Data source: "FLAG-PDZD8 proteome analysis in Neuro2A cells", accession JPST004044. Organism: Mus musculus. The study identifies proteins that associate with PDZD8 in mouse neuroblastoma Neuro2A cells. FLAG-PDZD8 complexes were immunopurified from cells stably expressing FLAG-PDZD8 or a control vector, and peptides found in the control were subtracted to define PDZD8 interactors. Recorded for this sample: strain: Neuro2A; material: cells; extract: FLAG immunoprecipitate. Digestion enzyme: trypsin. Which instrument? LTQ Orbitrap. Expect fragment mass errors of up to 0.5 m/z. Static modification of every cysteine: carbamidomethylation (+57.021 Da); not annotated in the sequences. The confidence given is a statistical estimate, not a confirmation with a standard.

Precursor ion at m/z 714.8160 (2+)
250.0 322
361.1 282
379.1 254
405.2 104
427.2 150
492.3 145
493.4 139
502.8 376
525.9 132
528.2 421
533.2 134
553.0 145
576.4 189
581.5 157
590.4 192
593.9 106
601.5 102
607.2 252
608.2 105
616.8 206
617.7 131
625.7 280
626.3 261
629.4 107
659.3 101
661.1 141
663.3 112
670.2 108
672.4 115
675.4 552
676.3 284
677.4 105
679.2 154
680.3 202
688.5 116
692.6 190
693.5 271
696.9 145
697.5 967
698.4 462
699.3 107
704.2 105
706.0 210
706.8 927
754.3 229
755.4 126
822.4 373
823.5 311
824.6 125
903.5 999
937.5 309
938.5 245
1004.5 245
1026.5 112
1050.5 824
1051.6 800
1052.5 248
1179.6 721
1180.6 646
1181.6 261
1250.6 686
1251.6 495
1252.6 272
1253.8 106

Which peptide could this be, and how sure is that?
TRASCVFDIEAC
Posterior probability: 99%
Close rivals: none found

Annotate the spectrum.
250.0 y_2+, 379.1 y_3+, 492.3 y_4+, 525.9 b_9++, 576.4 b_5+, 590.4 b_10++, 607.2 y_5+, 608.2 y_5+ isotope, 675.4 b_6+, 676.3 b_6+ isotope, 706.0 prec-H2O++, 706.8 prec-NH3++, 754.3 y_6+, 755.4 y_6+ isotope, 822.4 b_7+, 937.5 b_8+, 1050.5 b_9+, 1179.6 b_10+, 1180.6 b_10+ isotope, 1250.6 b_11+, 1251.6 b_11+ isotope

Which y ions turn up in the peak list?
y2, y3, y4, y5 and y6.

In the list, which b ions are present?
b5, b6, b7, b8, b9, b10 and b11.

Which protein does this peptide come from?
PDZ domain-containing protein 8 (Pdzd8, B9EJ80), residues 689 to 700.

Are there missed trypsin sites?
1 in total, after R2.